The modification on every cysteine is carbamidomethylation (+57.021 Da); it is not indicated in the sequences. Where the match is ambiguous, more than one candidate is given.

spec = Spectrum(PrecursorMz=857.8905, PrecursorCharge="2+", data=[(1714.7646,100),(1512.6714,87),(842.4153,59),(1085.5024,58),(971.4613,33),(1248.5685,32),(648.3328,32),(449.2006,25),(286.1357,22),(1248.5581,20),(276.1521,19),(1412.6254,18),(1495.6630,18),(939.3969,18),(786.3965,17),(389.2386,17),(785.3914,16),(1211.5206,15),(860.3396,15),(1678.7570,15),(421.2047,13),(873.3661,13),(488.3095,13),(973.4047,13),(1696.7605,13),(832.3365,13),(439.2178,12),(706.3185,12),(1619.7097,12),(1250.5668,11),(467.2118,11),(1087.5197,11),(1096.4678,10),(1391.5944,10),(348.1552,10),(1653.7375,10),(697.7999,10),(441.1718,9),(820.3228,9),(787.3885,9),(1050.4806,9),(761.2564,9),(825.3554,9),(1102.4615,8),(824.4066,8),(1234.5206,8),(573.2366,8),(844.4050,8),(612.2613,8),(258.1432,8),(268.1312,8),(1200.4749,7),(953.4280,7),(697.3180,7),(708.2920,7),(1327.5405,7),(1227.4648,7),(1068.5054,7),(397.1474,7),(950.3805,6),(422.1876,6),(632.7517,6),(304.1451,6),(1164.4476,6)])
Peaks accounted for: 258.1432 is y2-18 | 276.1521 is y2 | 286.1357 is b3-18 | 304.1451 is b3 | 389.2386 is y3 | 439.2178 is a4 | 441.1718 is internal-YYN | 449.2006 is b4-18 | 467.2118 is b4 | 488.3095 is y4 | 612.2613 is b5-18 | 648.3328 is y5 | 697.3180 is y11-18^2 | 697.7999 is y11-17^2 | 706.3185 is y11^2 | 785.3914 is y6 | 824.4066 is y7-18 | 842.4153 is y7 | 873.3661 is b7 | 971.4613 is y8 | 1085.5024 is y9 | 1227.4648 is b10 | 1248.5685 is y10 | 1495.6630 is y12-17 | 1512.6714 is y12 | 1714.7646 is precursor
Candidate: TTTYYNEGHCVLEK
How sure: firm
Chemical formula: C74H111N19O26S
Monoisotopic mass: 1713.7668 Da
Precursor mass error: -0.2 ppm
Bond coverage: 11 of 13
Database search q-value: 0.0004
Source protein: Epididymal-specific lipocalin-5 (Lcn5, A2AJB7)
Peptide ends: one end was not made by the enzyme

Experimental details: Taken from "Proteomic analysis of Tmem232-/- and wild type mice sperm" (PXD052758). Sample source (organism): Mus musculus. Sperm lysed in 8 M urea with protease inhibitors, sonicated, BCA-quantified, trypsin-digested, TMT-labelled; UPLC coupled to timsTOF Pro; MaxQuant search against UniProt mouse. The peptides come from proteins digested with trypsin. Note that the instrument was timsTOF Pro. Where isotope peaks gave a fragment's charge, it was converted to its singly charged m/z.